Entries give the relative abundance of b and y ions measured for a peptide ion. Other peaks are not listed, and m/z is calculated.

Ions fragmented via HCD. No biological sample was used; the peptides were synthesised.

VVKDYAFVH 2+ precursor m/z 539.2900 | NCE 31
156.077 100 y1
199.144 19 b2
255.145 18 y2
327.239 2 b3
402.214 11 y3
440.222 86 y7^2
442.266 9 b4
473.251 8 y4
489.756 24 y8^2
605.329 2 b5
636.314 17 y5
676.366 3 b6
751.341 43 y6
823.435 9 b7
879.436 47 y7
922.503 7 b8
978.504 4 y8

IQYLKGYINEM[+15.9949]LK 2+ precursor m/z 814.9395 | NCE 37
147.113 12 y1
242.150 100 b2
260.197 8 y2
405.213 37 b3
407.232 8 y3
518.297 3 b4
536.275 3 y4
556.294 4 y9^2
650.318 7 y5
763.402 4 y6
866.477 3 b7
926.465 3 y7
983.487 16 y8
1111.582 9 y9
1224.666 4 y10
1387.729 3 y11

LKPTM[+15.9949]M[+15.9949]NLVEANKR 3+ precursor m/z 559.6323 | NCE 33
175.119 15 y1
242.186 23 b2
244.651 3 y4^2
303.214 3 y2
309.172 3 y5^2
358.706 6 y6^2
415.248 2 y7^2
417.257 7 y3
424.704 7 b7^2
481.246 4 b8^2
488.294 30 y4
545.787 3 y9^2
617.337 92 y5
619.305 14 y10^2
669.829 12 y11^2
716.405 63 y6
718.355 100 y12^2
734.358 1 b6
782.403 2 y13^2
829.489 10 y7
848.400 15 b7
943.532 8 y8
961.485 7 b8
1090.567 4 y9

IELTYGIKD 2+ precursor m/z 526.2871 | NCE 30
134.045 2 y1
243.134 100 b2
262.140 26 y2
356.218 9 b3
375.224 3 y3
405.224 3 y7^2
432.245 15 y4
457.266 4 b4
595.309 23 y5
677.350 4 b6
696.356 36 y6
790.435 1 b7
809.440 96 y7
938.483 40 y8

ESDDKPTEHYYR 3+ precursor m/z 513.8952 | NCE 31
175.119 11 y1
217.082 4 b2
319.656 49 y4^2
338.182 19 y2
384.177 4 y5^2
434.701 9 y6^2
483.227 100 y7^2
501.246 77 y3
547.275 39 y8^2
604.788 18 y9^2
638.305 29 y4
662.302 25 y10^2
683.283 1 b11^2
705.818 22 y11^2
767.347 9 y5
773.331 1 b7
868.395 9 y6
902.374 2 b8
965.448 29 y7

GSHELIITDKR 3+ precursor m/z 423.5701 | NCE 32
145.061 1 b2
152.111 1 y2^2
175.119 24 y1
209.624 2 y3^2
260.148 10 y4^2
262.627 2 b5^2
282.120 8 b3
303.214 100 y2
316.690 6 y5^2
373.232 2 y6^2
411.162 35 b4
418.241 18 y3
494.295 2 y8^2
519.289 60 y4
524.246 54 b5
632.373 29 y5
637.330 28 b6
745.457 4 y6
750.414 1 b7
858.541 1 y7